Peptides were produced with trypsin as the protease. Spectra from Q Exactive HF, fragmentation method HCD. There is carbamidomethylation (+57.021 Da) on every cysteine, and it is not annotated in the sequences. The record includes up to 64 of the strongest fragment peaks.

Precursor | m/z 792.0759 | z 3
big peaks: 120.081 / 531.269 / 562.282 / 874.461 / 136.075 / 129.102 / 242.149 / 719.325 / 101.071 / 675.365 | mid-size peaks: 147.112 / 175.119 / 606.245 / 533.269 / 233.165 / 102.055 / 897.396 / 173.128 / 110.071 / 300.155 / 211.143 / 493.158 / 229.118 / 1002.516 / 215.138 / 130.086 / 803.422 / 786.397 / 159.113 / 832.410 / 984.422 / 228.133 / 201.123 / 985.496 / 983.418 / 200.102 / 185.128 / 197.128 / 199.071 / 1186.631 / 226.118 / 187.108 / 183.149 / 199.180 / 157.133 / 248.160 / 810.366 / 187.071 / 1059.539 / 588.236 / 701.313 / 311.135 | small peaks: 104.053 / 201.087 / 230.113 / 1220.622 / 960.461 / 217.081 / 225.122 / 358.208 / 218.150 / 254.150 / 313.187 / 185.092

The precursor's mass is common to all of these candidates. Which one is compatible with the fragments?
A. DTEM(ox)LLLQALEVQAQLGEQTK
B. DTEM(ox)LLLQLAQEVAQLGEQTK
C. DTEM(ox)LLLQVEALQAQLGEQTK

Final answer: C, DTEM(ox)LLLQVEALQAQLGEQTK. b and y ions matched to peaks: 13 for A, 12 for B and 15 for C.

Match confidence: 99%
Matched peaks: 562.282 (y5), 874.461 (y8), 129.102 (y1-18), 719.325 (b6), 101.071 (imm(Q)), 675.365 (y6), 147.112 (y1), 606.245 (b5), 102.055 (imm(E)), 300.155 (VEA internal), 493.158 (b4), 1002.516 (y9), 130.086 (y1-17), 803.422 (y7), 786.397 (precursor-17^3+), 832.410 (b7), 985.496 (y9-17), 199.071 (b2-18), 1186.631 (y11), 248.160 (y2), 1059.539 (b9), 588.236 (b5-18), 701.313 (b6-18), 104.053 (imm(M)), 960.461 (b8), 217.081 (b2), 358.208 (y3-18), 313.187 (ALQ internal)